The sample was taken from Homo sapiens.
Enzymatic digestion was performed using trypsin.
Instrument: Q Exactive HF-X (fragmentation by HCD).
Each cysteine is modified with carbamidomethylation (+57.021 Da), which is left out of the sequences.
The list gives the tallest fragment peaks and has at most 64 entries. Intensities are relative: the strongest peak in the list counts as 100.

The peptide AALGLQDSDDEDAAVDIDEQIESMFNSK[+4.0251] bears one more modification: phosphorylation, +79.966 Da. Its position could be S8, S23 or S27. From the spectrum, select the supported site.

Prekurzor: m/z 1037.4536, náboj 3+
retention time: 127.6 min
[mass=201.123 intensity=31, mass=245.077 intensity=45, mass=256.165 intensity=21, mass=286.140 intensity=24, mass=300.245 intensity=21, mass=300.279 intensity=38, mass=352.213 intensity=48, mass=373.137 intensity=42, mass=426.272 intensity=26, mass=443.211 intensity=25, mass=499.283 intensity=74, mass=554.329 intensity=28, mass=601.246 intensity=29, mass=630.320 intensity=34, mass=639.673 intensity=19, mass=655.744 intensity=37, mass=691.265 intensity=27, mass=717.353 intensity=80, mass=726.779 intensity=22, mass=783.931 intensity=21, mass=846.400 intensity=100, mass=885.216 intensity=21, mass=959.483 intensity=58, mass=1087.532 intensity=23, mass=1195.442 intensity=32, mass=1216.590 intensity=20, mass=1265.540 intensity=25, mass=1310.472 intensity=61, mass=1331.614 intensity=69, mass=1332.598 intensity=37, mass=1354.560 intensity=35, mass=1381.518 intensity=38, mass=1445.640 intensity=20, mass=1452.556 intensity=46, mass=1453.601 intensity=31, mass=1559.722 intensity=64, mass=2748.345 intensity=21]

AALGLQDS[+79.9663]DDEDAAVDIDEQIESMFNSK[+4.0251], with S8 as the site. S8 accounts for y6 at 717.353, y7 at 846.400 and y11 at 1331.614, which S23 cannot do. The ions y4 at 499.283, y6 at 717.353 and y7 at 846.400 fit S8 and not S27.

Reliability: firm, 99%
Ion assignments: y3 352.213, y4 499.283, y5 630.320, y6 717.353, y7 846.400, y8 959.483, y9 1087.532, y10 1216.590, y11 1331.614, y13 1559.722, b3 256.165, b5 426.272, b6 554.329, b11 1195.442, b12 1310.472, b13 1381.518, b14 1452.556, b14-H3PO4 1354.560, int. DE 245.077, int. AVD 286.140, int. DEQ 373.137, int. VDID 443.211